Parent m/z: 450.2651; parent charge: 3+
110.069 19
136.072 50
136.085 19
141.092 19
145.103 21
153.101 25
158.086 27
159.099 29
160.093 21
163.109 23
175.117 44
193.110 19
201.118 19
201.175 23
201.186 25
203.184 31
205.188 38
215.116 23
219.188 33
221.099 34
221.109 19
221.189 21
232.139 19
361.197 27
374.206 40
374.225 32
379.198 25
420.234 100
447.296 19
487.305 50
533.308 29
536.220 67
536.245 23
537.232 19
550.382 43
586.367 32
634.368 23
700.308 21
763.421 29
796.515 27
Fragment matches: 175.117: y1 | 232.139: y2 | 487.305: y5 | 586.367: y6 | 420.234: b1 | 634.368: b3 | 763.421: b4 | 215.116: y2-NH3
Proposed peptides: {"[iTRAQ8plex]-DITEVIAAGR": "firm, 99%"}
Modifications: an iTRAQ 8-plex tag on the N-terminus | Calculated mass: 1347.7665 Da | Matched intensity: 27%

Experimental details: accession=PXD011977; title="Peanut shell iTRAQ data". Species: Arachis hypogaea. The sample: run type: fraction series; material: shell; extract: high-pH reversed-phase peptide fraction; itraq channels: mixed treatment conditions. Digestion: trypsin. MS/MS acquired on TripleTOF 5600.